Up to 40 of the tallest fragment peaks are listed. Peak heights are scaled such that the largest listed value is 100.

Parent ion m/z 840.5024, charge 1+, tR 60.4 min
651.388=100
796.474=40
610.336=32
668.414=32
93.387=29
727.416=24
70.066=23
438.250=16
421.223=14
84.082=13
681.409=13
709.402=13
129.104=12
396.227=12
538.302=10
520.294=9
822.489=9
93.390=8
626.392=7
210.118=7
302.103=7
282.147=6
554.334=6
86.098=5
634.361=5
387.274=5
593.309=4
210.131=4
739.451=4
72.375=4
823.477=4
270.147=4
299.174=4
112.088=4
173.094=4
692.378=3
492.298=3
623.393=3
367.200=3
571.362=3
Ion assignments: 651.39 [y6-NH3]; 610.34 [b6]; 668.41 [y6]; 70.07 [imm(P)]; 438.25 [int(PPSR)]; 681.41 [a7]; 709.40 [b7]; 822.49 [precursor-H2O]; 282.15 [int(PPS)]; 554.33 [y5-NH3]; 86.10 [imm(L/I)]; 387.27 [y3]; 593.31 [b6-NH3]; 739.45 [y7]; 823.48 [precursor-NH3]; 270.15 [b3]; 112.09 [imm(R-NH3)]; 173.09 [b2]; 692.38 [b7-NH3]; 367.20 [b4]; 571.36 [y5]
Top hit: TAPPSRVL (confidence 99%)
Mods: none | Formula: C37H65N11O11 | Error: +10.3 ppm | Matched intensity: 58% | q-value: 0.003 | Source protein: Stearoyl-CoA desaturase (SCD, O00767) | Location: 21-28 | Stretches of unproven order: none

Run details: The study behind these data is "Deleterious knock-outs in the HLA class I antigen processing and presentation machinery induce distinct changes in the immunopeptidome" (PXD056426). The sample is from Homo sapiens. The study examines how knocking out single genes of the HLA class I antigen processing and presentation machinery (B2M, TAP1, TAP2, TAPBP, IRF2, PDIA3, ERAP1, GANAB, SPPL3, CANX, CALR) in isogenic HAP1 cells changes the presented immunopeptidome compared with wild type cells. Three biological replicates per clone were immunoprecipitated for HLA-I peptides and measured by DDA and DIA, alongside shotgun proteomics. Sample details: strain: HAP1; material: cultured cells; extract: HLA class I immunopeptides (W6/32 immunoprecipitation). Prep note: protease digestion skipped. Fragmentation was carried out by HCD, with Q Exactive HF as the instrument.